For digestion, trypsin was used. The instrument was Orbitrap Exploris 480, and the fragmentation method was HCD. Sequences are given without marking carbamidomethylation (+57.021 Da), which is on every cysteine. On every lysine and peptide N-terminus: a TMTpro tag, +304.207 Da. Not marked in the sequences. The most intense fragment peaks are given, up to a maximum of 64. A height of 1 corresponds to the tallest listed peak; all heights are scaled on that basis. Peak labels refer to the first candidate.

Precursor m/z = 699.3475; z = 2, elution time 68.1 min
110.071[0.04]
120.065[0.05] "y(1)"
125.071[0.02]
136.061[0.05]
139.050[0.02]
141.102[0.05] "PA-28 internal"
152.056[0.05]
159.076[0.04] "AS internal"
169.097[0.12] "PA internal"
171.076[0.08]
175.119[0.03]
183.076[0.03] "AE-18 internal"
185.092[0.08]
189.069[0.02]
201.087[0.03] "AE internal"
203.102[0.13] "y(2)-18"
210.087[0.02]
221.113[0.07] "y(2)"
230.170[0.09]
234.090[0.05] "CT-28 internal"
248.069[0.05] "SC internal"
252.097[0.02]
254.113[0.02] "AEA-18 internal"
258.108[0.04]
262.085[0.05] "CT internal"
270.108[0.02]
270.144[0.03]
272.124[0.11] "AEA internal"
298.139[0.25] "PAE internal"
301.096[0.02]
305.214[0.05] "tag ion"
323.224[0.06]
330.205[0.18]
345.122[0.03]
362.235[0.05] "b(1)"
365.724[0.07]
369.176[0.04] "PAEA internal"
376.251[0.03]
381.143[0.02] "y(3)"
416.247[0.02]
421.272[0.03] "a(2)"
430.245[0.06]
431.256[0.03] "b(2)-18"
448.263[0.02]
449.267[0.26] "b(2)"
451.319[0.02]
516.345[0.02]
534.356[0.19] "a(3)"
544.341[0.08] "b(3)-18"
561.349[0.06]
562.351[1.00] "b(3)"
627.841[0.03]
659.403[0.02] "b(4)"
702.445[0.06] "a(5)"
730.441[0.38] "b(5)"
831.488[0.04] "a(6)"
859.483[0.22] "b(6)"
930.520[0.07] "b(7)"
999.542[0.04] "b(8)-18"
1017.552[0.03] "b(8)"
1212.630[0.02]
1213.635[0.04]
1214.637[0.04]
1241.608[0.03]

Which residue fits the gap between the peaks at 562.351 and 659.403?
The peaks are 97.052 apart, matching proline (P) with residue mass 97.053.

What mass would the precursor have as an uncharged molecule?
Result 1396.680 Da; calc: (m/z − 1.00728) × 2.

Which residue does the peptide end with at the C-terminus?
Threonine (T).

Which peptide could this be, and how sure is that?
{"GSLPAEASCTT": "99%"}

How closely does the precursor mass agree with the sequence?
The theoretical m/z is 699.3487, which gives an error of -1.7 ppm.

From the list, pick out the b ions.
b1, b2, b3, b4, b5, b6, b7 and b8.

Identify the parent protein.
Isoform 2 of Synaptopodin (SYNPO, Q8N3V7-2), residues 893 to 903.